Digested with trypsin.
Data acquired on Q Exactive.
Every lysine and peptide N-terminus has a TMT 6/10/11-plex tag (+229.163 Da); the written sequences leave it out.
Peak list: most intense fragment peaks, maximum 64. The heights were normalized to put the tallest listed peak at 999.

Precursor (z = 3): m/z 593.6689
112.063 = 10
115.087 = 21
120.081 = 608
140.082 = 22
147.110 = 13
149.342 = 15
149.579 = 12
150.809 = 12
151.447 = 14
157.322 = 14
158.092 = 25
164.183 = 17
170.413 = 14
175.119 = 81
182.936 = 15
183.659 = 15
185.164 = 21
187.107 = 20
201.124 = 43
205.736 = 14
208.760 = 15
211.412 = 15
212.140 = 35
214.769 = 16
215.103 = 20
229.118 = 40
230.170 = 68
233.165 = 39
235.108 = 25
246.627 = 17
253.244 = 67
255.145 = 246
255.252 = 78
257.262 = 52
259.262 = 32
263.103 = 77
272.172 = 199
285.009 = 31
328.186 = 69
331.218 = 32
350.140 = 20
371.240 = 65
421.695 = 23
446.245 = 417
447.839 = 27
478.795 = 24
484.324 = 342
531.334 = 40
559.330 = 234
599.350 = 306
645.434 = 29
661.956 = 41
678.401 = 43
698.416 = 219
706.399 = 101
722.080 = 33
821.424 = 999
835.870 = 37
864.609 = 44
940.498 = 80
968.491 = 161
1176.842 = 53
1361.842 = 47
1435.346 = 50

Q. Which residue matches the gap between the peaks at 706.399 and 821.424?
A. For a gap of 115.025, the match is aspartate (D), with residue mass 115.027.

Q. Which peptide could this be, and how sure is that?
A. TDIFDFLVDIVPR
Match confidence: secure

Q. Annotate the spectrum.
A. 120.081 immonium F, 158.092 y1-NH3, 175.119 y1, 187.107 internal VD-CO, 201.124 internal DI-CO, 215.103 internal VD, 229.118 internal DI, 230.170 whole tag, 235.108 internal FD-CO, 255.145 y2-NH3, 263.103 internal FD, 272.172 y2, 328.186 internal LVD, 331.218 b1, 371.240 y3, 446.245 b2, 484.324 y4, 531.334 a3, 559.330 b3, 599.350 y5, 678.401 a4, 698.416 y6, 706.399 b4, 821.424 b5, 940.498 a6, 968.491 b6

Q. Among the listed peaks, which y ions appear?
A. y1, y2, y3, y4, y5 and y6.

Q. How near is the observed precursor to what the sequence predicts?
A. Theoretical m/z = 593.6679, thus error = +1.8 ppm.